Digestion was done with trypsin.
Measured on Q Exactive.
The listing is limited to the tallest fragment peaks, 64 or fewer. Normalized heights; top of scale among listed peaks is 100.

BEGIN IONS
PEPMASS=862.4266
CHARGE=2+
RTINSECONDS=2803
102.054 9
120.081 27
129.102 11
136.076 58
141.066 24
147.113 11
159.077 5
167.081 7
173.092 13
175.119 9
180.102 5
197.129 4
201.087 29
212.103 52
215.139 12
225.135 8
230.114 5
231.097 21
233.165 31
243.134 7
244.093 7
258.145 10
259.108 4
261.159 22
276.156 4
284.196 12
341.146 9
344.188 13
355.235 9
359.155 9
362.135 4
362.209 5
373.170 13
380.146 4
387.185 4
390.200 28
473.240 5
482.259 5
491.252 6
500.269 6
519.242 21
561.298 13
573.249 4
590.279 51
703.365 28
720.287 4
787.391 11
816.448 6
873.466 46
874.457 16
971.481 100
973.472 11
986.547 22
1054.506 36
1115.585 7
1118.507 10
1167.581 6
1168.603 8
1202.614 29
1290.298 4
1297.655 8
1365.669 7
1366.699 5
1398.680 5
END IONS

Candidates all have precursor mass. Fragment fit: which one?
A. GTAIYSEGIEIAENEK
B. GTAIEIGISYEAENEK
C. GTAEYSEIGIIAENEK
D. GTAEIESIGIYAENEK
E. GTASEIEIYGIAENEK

Best fit: C
Series b and y, matched ions: 9 for A, 7 for B, 14 for C, 9 for D and 8 for E.

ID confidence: high
Identified fragments:
102.054	imm. E
129.102	y1-18
136.076	imm. Y
141.066	b2-18
147.113	y1
159.077	b2
173.092	internal-TA
201.087	internal-AE
212.103	b3-18
215.139	internal-EI-28
230.114	b3
243.134	internal-EI
244.093	internal-EN
258.145	y2-18
276.156	y2
284.196	internal-IGI
341.146	b4-18
355.235	internal-GIIA
359.155	b4
362.135	internal-EYS-18
373.170	y3-17
380.146	internal-EYS
387.185	internal-SEIG
390.200	y3
519.242	y4
573.249	y5-17
590.279	y5
703.365	y6
720.287	b7-18
816.448	y7
873.466	y8
986.547	y9
1115.585	y10
1202.614	y11